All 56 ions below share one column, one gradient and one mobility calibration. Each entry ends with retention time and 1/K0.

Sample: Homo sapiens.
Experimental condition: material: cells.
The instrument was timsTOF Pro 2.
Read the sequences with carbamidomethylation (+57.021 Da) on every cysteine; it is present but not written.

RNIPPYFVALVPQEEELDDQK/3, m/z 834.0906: 95.5 min, 1/K0 0.932
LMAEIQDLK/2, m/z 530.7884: 66.7 min, 1/K0 0.834
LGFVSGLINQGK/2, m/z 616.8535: 82.0 min, 1/K0 0.905
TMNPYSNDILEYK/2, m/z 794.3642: 78.9 min, 1/K0 1.029
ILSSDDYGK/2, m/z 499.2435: 39.9 min, 1/K0 0.830
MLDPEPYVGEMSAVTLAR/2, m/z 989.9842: 98.8 min, 1/K0 1.169
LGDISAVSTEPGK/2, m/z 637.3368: 54.5 min, 1/K0 0.914
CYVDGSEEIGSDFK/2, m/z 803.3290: 68.8 min, 1/K0 0.999
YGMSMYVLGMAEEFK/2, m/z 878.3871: 106.7 min, 1/K0 1.078
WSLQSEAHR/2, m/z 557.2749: 42.9 min, 1/K0 0.859
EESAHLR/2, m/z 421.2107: 11.0 min, 1/K0 0.762
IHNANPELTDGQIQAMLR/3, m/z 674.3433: 78.4 min, 1/K0 0.848
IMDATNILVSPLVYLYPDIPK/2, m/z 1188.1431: 116.4 min, 1/K0 1.264
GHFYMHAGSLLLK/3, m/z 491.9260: 69.4 min, 1/K0 0.794
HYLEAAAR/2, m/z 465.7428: 35.8 min, 1/K0 0.780
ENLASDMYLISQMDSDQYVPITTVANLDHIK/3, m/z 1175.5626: 110.9 min, 1/K0 1.107
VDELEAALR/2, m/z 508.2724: 62.2 min, 1/K0 0.823
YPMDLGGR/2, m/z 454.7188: 52.4 min, 1/K0 0.787
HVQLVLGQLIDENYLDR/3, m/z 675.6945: 98.5 min, 1/K0 0.951
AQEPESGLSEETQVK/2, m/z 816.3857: 49.3 min, 1/K0 1.032
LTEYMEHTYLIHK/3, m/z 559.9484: 59.7 min, 1/K0 0.799
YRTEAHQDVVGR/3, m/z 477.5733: 12.9 min, 1/K0 0.775
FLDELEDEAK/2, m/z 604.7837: 72.7 min, 1/K0 0.892
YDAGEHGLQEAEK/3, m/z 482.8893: 38.5 min, 1/K0 0.750
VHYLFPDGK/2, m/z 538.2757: 52.5 min, 1/K0 0.845
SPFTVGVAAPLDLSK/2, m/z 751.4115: 92.6 min, 1/K0 0.988
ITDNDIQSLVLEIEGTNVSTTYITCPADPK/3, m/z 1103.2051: 111.9 min, 1/K0 1.103
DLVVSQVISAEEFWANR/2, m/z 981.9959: 111.0 min, 1/K0 1.127
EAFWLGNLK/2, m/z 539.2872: 88.9 min, 1/K0 0.825
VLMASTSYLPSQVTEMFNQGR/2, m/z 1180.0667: 104.6 min, 1/K0 1.234
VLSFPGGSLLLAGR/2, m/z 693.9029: 99.3 min, 1/K0 0.986
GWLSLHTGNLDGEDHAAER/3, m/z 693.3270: 68.6 min, 1/K0 0.929
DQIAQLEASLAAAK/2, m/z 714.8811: 93.2 min, 1/K0 0.994
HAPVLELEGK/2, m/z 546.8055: 45.7 min, 1/K0 0.875
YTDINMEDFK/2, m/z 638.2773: 70.2 min, 1/K0 0.924
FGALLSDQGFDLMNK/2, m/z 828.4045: 98.3 min, 1/K0 1.056
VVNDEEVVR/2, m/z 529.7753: 39.3 min, 1/K0 0.818
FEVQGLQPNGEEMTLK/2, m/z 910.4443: 84.1 min, 1/K0 1.079
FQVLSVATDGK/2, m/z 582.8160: 68.5 min, 1/K0 0.880
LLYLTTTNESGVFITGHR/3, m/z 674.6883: 88.1 min, 1/K0 0.940
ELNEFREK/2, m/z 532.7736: 35.0 min, 1/K0 0.844
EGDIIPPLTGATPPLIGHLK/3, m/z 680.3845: 97.4 min, 1/K0 0.935
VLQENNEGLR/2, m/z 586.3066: 39.7 min, 1/K0 0.864
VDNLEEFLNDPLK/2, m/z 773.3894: 100.0 min, 1/K0 1.017
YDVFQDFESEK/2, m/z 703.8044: 85.5 min, 1/K0 0.947
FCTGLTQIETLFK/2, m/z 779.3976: 103.4 min, 1/K0 1.041
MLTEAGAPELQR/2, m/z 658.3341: 58.0 min, 1/K0 0.918
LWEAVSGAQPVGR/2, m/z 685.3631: 65.4 min, 1/K0 0.937
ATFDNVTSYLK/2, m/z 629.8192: 80.4 min, 1/K0 0.926
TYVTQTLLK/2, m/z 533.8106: 61.3 min, 1/K0 0.856
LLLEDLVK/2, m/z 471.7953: 90.3 min, 1/K0 0.824
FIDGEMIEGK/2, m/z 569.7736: 64.5 min, 1/K0 0.860
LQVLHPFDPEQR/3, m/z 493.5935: 68.8 min, 1/K0 0.799
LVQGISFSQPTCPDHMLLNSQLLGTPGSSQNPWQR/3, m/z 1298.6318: 101.9 min, 1/K0 1.135
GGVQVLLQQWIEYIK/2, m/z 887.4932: 115.0 min, 1/K0 1.103
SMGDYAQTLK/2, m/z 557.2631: 52.6 min, 1/K0 0.865